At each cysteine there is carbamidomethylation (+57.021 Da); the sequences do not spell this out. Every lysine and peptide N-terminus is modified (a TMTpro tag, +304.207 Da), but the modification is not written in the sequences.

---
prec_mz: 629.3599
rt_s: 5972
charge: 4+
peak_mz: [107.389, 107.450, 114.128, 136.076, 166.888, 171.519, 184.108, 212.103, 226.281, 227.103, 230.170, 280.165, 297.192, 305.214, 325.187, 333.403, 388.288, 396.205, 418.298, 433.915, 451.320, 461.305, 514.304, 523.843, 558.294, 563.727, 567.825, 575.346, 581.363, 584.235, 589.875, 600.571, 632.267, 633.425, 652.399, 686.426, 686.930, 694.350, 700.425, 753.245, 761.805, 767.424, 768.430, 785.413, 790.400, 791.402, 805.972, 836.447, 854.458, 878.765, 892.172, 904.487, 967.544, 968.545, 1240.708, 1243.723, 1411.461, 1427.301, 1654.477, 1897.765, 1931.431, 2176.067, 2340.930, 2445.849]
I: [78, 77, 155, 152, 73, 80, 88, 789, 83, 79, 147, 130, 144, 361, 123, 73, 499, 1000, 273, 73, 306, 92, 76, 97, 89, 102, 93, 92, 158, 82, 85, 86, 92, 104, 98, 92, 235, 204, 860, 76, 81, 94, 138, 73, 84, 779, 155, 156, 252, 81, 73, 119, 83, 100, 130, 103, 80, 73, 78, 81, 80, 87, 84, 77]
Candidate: IYADSLKPNIPY[Phospho]K
Confidence in the match: 99%
Modifications: phosphorylation on Y12; Formula: C96[13C]21H188N19[15N]6O32P; Precursor error: -0.5 ppm; Backbone bonds with an ion: 11 of 12; Protein match: Afadin (AFDN, P55196); Position in protein: 252-264
Matched peaks: 136.08 is imm(Y); 184.11 is internal PN-CO; 212.10 is internal PN; 305.21 is cleaved tag; 325.19 is internal PNI; 396.21 is y3 2+; 418.30 is b1; 451.32 is y1; 558.29 is y6 2+; 581.36 is b2; 633.43 is internal SLK; 652.40 is b3; 694.35 is y2; 700.43 is b7 2+; 767.42 is b4; 791.40 is y3; 805.97 is b9 2+; 836.45 is b5-H2O; 854.46 is b5; 904.49 is y4; 967.54 is b6; 968.55 is b6 M+1

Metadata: Source organism: Homo sapiens. Urea lysis, reduction/alkylation, trypsin digestion, C18 desalting, TMTpro labelling and pooling, anti-phosphotyrosine (4G10, PT-66) immunoprecipitation plus Fe-NTA enrichment; 140-min C18 nanoLC gradient, DDA on Orbitrap Exploris 480. Experimental condition: material: cultured cancer cells; medium: RPMI-1640 with 10% FBS; extract: phosphotyrosine peptide immunoprecipitation then Fe-NTA enrichment. Protein cleavage by trypsin. Data were collected with HCD fragmentation on Orbitrap Exploris 480.